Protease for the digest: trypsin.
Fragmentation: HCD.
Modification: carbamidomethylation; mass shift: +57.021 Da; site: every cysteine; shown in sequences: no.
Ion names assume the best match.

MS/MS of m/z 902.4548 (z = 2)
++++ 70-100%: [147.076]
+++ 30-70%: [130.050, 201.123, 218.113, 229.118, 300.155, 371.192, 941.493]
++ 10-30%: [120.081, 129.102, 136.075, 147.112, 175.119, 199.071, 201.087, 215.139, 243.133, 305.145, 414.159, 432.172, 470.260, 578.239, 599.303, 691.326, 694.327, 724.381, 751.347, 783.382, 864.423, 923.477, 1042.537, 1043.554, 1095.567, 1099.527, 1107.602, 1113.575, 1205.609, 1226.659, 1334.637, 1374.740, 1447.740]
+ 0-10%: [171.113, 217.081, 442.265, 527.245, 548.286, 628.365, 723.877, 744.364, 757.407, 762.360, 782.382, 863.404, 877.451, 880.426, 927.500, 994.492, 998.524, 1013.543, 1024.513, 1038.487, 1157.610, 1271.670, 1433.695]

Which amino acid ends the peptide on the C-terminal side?
It is glutamine (Q).

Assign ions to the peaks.
147.08 y1
218.11 y2
305.15 y3
578.24 y6
691.33 y7
762.36 y8
863.40 y9
1334.64 y13
1433.70 y14
229.12 b2
300.16 b3
371.19 b4
470.26 b5
599.30 b6
941.49 b9
1042.54 b10
1113.58 b11
1226.66 b12
130.05 y1-NH3
201.09 y2-NH3
923.48 b9-H2O
1095.57 b11-H2O
548.29 b11-H2O++
201.12 a2
442.27 a5
171.11 int AV
199.07 int SE-H2O
217.08 int SE

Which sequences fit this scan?
DLAAVEDKVTALGSESAQ - very high

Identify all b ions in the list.
b2, b3, b4, b5, b6, b9, b10, b11 and b12.

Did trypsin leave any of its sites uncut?
n = 1; after K8.

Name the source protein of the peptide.
Spectrin alpha chain, non-erythrocytic 1 (Sptan1, A0A2B4S4N9), residues 364 to 381.